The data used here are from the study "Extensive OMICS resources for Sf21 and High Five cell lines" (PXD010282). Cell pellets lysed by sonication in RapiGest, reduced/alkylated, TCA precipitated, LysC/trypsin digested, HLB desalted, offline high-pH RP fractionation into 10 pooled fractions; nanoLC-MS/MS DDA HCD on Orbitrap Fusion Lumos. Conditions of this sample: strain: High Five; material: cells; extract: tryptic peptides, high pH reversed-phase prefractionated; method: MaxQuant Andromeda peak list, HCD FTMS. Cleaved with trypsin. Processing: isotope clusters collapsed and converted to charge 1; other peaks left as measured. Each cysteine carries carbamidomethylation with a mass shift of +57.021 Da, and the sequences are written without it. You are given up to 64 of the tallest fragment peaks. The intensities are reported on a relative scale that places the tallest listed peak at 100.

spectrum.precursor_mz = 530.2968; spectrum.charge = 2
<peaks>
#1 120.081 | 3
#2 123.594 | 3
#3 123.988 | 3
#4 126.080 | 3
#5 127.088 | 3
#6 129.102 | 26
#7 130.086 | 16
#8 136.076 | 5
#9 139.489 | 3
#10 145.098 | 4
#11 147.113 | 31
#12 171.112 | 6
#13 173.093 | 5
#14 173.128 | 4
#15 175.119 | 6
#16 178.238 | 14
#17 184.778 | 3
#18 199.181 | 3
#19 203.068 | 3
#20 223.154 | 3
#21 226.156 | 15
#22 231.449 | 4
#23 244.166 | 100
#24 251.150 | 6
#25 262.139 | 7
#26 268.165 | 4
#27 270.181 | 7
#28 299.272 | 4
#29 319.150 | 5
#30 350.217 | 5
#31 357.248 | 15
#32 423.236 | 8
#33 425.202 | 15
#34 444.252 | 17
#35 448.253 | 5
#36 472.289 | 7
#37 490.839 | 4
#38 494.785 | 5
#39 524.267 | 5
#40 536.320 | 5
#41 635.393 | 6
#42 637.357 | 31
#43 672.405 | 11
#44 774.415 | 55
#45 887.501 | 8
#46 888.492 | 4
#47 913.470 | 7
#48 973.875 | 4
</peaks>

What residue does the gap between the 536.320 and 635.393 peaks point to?
Spacing 99.073 -> valine (V), residue mass 99.068.

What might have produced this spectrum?
ATLHLVYDK - high

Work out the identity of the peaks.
[(129.102, "y1-H2O"), (130.086, "y1-NH3"), (136.076, "immonium Y"), (145.098, "a2"), (147.113, "y1"), (173.093, "b2"), (223.154, "int(LH-CO)"), (251.150, "int(LH)"), (262.139, "y2"), (268.165, "b3-H2O"), (350.217, "int(HLV)"), (423.236, "b4"), (425.202, "y3"), (444.252, "y7++"), (494.785, "y8++"), (524.267, "y4"), (536.320, "b5"), (635.393, "b6"), (637.357, "y5"), (774.415, "y6"), (887.501, "y7"), (913.470, "b8")]

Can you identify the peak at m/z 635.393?
The ion b6 accounts for m/z 635.393: the first 6 residues (ATLHLV), charge 1+.

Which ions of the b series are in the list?
b2, b4, b5, b6 and b8.

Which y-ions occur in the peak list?
y1, y2, y3, y4, y5, y6, y7 and y8.

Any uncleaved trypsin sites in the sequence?
The peptide contains none.